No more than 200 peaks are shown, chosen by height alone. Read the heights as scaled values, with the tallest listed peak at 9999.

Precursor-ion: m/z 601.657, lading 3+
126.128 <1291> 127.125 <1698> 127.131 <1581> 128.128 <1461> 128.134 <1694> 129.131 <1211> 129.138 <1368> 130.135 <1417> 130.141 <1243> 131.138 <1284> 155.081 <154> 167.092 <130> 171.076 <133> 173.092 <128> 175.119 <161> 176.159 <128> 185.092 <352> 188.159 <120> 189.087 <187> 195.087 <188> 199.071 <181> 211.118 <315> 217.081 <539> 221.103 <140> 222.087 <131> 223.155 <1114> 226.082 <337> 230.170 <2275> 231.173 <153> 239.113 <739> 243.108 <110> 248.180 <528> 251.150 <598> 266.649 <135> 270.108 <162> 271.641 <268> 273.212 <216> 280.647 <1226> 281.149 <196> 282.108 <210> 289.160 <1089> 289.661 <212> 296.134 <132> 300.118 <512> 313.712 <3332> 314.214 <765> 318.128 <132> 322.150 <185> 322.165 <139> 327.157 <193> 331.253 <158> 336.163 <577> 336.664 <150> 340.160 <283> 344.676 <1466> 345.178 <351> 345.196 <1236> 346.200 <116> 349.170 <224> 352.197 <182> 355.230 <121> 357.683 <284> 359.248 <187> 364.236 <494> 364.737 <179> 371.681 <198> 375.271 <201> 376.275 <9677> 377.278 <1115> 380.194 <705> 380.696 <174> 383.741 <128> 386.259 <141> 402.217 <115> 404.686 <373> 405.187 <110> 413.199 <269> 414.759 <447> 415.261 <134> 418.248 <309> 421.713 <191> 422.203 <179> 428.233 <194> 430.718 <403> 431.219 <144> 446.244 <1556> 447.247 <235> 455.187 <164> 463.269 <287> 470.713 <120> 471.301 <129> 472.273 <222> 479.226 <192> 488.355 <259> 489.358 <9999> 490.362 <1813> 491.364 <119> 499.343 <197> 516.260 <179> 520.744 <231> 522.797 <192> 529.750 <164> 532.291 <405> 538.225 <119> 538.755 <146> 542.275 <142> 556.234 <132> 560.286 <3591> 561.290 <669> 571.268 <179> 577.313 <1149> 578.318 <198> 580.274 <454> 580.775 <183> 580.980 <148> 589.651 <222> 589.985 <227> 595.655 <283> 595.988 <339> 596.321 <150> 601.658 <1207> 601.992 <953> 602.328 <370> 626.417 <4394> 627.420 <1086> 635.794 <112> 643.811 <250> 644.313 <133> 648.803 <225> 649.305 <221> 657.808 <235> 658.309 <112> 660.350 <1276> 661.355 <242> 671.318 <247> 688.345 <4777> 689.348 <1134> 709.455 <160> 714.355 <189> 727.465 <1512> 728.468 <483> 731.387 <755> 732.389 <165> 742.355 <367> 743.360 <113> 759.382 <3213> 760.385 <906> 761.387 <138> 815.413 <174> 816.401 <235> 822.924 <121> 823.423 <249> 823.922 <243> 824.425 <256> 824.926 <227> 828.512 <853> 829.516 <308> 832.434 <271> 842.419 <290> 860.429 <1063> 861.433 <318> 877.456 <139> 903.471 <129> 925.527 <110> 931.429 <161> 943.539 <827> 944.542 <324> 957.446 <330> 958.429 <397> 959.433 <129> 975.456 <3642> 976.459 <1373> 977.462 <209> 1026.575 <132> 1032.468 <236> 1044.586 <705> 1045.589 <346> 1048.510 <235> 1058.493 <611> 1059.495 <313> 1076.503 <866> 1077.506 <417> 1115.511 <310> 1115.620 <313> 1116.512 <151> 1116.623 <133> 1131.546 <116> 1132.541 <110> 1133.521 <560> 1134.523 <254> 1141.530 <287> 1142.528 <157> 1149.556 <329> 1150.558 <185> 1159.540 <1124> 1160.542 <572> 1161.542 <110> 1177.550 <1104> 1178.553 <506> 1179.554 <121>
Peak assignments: y2 at 489.358 | y1 at 376.275 | b4 at 688.345 | y3 at 626.417 | b7 at 975.456 | b3 at 560.286 | y3^2 at 313.712 | b5 at 759.382 | whole tag at 230.170 | y2 13C at 490.362 | tag reporter at 127.125 | tag reporter at 128.134 | tag reporter at 127.131 | b2 at 446.244 | y4 at 727.465 | tag reporter at 128.128 | tag reporter at 130.135 | b7 13C at 976.459 | tag reporter at 129.138 | tag reporter at 126.128 | tag reporter at 131.138 | a4 at 660.350 | tag reporter at 130.141 | b1 at 345.196 | tag reporter at 129.131 | parent^3 at 601.658 | b4 13C at 689.348 | b9-H2O at 1159.540 | y1 13C at 377.278 | internal-HI-CO at 223.155 | b9 at 1177.550 | y3 13C at 627.420 | b6 at 860.429 | parent^3 13C at 601.992 | b5 13C at 760.385 | b8 at 1076.503 | y5 at 828.512 | y6 at 943.539 | y3^2 13C at 314.214 | a5 at 731.387 | internal-TH at 239.113 | y7 at 1044.586 | b3 13C at 561.290 | b8-H2O at 1058.493 | internal-HI at 251.150 | b9-H2O 13C at 1160.542 | internal-TD at 217.081 | internal-TDT-H2O at 300.118 | b9 13C at 1178.553 | y4^2 at 364.236 | y4 13C at 728.468 | y5^2 at 414.759 | b8 13C at 1077.506 | a3 at 532.291 | b7-NH3 at 958.429 | parent^3 13C2 at 602.328 | b5-NH3 at 742.355 | y7 13C at 1045.589 | parent-NH3^3 at 595.988 | b7-H2O at 957.446 | a9 at 1149.556 | y6 13C at 944.542 | b6 13C at 861.433 | internal-TH-CO at 211.118 | b8-H2O 13C at 1059.495 | y8 at 1115.620 | a2 at 418.248 | y5 13C at 829.516 | b6-H2O at 842.419 | y6-H2O^2 at 463.269 | parent-H2O^3 at 595.655 | internal-TTH at 340.160 | a6 at 832.434 | b4-NH3 at 671.318 | a4 13C at 661.355 | b10^2 at 657.808 | a8 at 1048.510 | b2 13C at 447.247 | b10-H2O^2 at 648.803 | y6^2 at 472.273 | b10-H2O^2 13C at 649.305 | b7 13C2 at 977.462 | b2-H2O at 428.233 | y7^2 at 522.797 | b11^2 at 714.355 | internal-TD-CO at 189.087 | y1-NH3 at 359.248 | internal-TTH-H2O at 322.150 | a9 13C at 1150.558 | internal-THI at 352.197 | internal-TD-H2O at 199.071 | y4^2 13C at 364.737 | a5 13C at 732.389 | internal-DTTH at 455.187 | y4-H2O at 709.455 | internal-AT-H2O at 155.081 | whole tag 13C at 231.173 | parent-NH3^3 13C at 596.321 | b3-H2O at 542.275 | internal-TH-H2O at 221.103 | b5 13C2 at 761.387 | y5^2 13C at 415.261 | y8 13C at 1116.623 | internal-TDT at 318.128 | y7-H2O at 1026.575 | b7-NH3 13C at 959.433 | internal-AT at 173.092 | b9 13C2 at 1179.554 | y4-H2O^2 at 355.230 | y2 13C2 at 491.364 | b1 13C at 346.200 | b5-NH3 13C at 743.360 | b10^2 13C at 658.309 | b9-H2O 13C2 at 1161.542 | internal-NQ at 243.108 | y6-H2O at 925.527
Candidate sequences:
#1 [TMT6plex]-DTNQATDTTHIK[TMT6plex] (very strong)
Formula: C70[13C]8H129N19[15N]2O27
Calculated monoisotopic mass: 1801.9576 Da
Intensity explained: 82%
Cleavages seen: 11 of 11
Observed mass: 1801.949 Da
Stretches of unproven order: none

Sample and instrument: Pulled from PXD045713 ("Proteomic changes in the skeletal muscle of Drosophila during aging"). The sample was obtained from Drosophila melanogaster. Sample details: run type: fraction series; strain: w1118; material: thorax (skeletal muscle), male; mixed conditions: age 1 week and 8 weeks; fraction: 3. Digestion of the proteins employed trypsin. The instrument in this experiment was Orbitrap Fusion; ions were fragmented by HCD.